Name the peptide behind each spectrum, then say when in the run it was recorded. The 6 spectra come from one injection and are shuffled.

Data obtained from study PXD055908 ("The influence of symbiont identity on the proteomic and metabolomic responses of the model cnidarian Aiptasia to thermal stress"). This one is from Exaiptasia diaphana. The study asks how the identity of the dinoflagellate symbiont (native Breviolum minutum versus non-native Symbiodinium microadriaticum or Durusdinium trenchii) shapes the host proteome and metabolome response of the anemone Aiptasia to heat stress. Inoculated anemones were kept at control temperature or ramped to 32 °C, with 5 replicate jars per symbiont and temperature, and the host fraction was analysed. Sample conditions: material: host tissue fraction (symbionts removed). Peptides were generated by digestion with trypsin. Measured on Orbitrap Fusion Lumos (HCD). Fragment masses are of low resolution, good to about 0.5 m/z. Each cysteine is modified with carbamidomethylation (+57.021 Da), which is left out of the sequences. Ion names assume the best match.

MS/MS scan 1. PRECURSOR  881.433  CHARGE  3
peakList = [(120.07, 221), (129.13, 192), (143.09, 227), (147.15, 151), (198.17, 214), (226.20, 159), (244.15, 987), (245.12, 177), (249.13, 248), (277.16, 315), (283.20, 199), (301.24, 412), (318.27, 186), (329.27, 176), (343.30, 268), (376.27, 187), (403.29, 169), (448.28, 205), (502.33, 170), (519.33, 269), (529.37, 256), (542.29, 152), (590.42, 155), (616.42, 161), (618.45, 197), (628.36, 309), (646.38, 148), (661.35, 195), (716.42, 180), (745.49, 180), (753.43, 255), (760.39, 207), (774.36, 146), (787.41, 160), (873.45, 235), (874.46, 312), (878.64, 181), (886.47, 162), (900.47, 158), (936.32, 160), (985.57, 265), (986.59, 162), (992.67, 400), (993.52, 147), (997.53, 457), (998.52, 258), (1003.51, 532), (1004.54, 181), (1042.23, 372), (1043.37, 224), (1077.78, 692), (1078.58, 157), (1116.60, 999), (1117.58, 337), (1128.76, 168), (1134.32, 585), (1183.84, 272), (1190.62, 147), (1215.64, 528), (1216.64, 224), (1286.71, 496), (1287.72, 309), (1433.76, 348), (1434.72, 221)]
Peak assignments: 519.33 = y4; 590.42 = y5; 753.43 = y6; 900.47 = y7; 997.53 = y8; 628.36 = y10^2+; 878.64 = y14^2+; 992.67 = y16^2+; 1042.23 = y17^2+; 1077.78 = y18^2+; 1134.32 = y19^2+; 1183.84 = y20^2+; 277.16 = b2; 376.27 = b3; 1286.71 = b11; 343.30 = y2-H2O; 502.33 = y4-NH3; 542.29 = b5-H2O; 249.13 = a2; 936.32 = y15^2+ or b16-H2O^2+; 120.07 = Imm-F; 998.52 = y8 isotope; 1287.72 = b11 isotope
Candidate sequences: {"EFVLAVLDRQDTEEPFYASAWR": 0.99}
RT: 70.7 min

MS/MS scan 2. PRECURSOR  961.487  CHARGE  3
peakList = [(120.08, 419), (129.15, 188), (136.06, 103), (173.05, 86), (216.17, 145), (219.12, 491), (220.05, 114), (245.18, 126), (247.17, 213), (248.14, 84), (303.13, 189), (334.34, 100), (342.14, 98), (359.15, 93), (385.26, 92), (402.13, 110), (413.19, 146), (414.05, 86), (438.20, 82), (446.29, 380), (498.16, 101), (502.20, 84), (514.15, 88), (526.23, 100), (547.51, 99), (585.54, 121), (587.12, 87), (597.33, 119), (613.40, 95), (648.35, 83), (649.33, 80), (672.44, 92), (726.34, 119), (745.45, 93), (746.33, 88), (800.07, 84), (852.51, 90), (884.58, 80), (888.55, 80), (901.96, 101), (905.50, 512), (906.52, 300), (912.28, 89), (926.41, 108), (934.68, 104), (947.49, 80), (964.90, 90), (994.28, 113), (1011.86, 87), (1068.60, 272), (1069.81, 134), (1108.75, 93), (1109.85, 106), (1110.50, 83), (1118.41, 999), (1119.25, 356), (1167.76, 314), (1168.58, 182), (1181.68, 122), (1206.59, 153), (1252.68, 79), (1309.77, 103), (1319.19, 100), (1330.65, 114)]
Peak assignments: 248.14 = y2; 446.29 = y4; 905.50 = y8; 1068.60 = y9; 1181.68 = y10; 1309.77 = y11; 912.28 = y16^2+; 947.49 = y17^2+; 1118.41 = y20^2+; 1167.76 = y21^2+; 247.17 = b2; 334.34 = b3; 648.35 = b6; 745.45 = b7; 129.15 = y1-H2O; 219.12 = a2; 120.08 = Imm-F; 136.06 = Imm-Y; 906.52 = y8 isotope
Candidate sequences: {"FVSSQVPDEALAEAEKLYPFNTPTTK": 0.99}
RT: 68.1 min

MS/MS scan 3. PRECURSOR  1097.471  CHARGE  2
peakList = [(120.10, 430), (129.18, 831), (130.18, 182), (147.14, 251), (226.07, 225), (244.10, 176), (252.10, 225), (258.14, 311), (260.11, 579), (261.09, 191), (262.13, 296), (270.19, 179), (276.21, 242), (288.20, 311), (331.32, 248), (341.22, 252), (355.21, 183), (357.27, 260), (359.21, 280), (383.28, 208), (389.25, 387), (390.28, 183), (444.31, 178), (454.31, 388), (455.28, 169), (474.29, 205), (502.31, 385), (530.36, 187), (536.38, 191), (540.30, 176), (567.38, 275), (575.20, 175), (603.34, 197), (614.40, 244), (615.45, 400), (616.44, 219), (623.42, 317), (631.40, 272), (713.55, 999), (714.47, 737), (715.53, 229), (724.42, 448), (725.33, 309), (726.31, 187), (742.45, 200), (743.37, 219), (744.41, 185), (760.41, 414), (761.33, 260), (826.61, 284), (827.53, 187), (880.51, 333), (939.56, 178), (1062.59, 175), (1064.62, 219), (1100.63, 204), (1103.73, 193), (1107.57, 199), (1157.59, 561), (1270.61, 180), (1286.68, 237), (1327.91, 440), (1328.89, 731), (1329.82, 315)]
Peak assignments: 147.14 = y1; 276.21 = y2; 389.25 = y3; 536.38 = y4; 623.42 = y5; 724.42 = y6; 880.51 = y8; 1100.63 = y10; 1157.59 = y11; 1286.68 = y12; 262.13 = b2; 129.18 = y1-H2O; 258.14 = y2-H2O; 244.10 = b2-H2O; 603.34 = b5-NH3
Candidate sequences: {"FNENDCQEGGYGVTSFLEK": 0.99}
RT: 56.5 min

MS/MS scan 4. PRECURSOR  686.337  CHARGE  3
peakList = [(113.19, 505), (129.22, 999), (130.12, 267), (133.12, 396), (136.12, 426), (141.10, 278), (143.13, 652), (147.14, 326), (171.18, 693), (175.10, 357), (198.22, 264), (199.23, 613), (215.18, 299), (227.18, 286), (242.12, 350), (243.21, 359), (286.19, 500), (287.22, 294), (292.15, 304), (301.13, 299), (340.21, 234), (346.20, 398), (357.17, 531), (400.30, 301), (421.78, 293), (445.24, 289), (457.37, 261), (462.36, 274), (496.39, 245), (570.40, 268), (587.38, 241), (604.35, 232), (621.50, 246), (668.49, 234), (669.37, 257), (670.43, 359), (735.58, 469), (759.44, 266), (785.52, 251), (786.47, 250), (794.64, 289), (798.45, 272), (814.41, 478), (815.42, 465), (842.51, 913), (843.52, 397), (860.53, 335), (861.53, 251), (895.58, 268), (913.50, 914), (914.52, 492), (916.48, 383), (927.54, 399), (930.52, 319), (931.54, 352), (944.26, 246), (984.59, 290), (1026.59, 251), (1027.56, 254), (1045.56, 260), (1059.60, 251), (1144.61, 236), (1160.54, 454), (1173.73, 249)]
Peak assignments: 147.14 = y1; 462.36 = y4; 785.52 = y7; 984.59 = y10; 794.64 = y15^2+; 944.26 = y18^2+; 171.18 = b2; 286.19 = b3; 357.17 = b4; 798.45 = b16^2+; 129.22 = y1-H2O; 445.24 = y4-NH3; 669.37 = y6-NH3; 143.13 = a2; 570.40 = a6; 421.78 = b8^2+ or y8^2+; 457.37 = b9^2+ or y9^2+; 842.51 = y8 or b8; 895.58 = b9-H2O or y9-H2O; 913.50 = y9 or b9; 1144.61 = y11 or b11
Candidate sequences: {"GLDAIKDEACAAGVSHDISK": 0.99}
RT: 38.4 min

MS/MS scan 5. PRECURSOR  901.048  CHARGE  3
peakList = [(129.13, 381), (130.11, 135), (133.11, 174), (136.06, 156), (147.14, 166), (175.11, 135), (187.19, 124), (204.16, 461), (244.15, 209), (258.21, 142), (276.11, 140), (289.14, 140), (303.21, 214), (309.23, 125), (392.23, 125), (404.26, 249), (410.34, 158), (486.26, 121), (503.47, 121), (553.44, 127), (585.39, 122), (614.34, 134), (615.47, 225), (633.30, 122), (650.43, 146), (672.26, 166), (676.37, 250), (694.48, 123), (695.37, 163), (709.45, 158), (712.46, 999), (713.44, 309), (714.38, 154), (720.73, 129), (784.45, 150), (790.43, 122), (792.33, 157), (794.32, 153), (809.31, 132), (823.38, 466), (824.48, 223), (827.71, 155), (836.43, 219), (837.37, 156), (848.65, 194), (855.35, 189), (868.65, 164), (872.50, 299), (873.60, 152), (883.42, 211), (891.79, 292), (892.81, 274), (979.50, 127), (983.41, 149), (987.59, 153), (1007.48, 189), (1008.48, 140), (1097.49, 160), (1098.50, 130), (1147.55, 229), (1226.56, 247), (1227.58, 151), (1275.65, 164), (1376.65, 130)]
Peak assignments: 147.14 = y1; 204.16 = y2; 303.21 = y3; 404.26 = y4; 615.47 = y6; 712.46 = y7; 872.50 = y8; 987.59 = y9; 1147.55 = y10; 1275.65 = y12; 1376.65 = y13; 676.37 = b5; 823.38 = b6; 983.41 = b7; 1097.49 = b8; 1226.56 = b9; 129.13 = y1-H2O; 187.19 = y2-NH3; 694.48 = y7-H2O; 289.14 = b2 or b4^2+; 713.44 = y7 isotope; 824.48 = b6 isotope; 873.60 = y8 isotope; 1098.50 = b8 isotope; 1227.58 = b9 isotope
Candidate sequences: {"KCQCVFCNEVTGACDCPPNTVGK": 0.99}
RT: 35.5 min

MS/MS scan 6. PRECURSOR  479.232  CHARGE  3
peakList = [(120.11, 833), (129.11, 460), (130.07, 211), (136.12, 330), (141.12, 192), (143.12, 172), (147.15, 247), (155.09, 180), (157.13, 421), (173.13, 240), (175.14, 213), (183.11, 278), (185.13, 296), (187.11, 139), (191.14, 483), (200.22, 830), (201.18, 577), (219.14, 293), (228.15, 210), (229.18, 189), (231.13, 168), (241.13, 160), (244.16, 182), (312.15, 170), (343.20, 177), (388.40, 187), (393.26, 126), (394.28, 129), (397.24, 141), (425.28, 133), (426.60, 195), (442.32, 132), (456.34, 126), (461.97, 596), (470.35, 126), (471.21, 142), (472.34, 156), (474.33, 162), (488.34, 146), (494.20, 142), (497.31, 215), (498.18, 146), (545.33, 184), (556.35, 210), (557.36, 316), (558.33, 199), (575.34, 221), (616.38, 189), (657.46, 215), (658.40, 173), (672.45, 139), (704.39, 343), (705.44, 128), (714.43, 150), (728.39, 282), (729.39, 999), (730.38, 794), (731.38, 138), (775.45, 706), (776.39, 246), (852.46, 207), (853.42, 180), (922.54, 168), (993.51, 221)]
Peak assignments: 147.15 = y1; 488.34 = y4; 575.34 = y5; 704.39 = y6; 775.45 = y7; 388.40 = y7^2+; 922.54 = y8; 461.97 = y8^2+; 993.51 = y9; 497.31 = y9^2+; 129.11 = y1-H2O; 557.36 = y5-H2O; 241.13 = b2-H2O; 312.15 = b3-H2O; 425.28 = b4-H2O; 714.43 = b7-H2O; 231.13 = a2; 120.11 = Imm-F; 705.44 = y6 isotope; 776.39 = y7 isotope
Candidate sequences: {"EEAIAFAESHGFK": 0.98}
RT: 40.0 min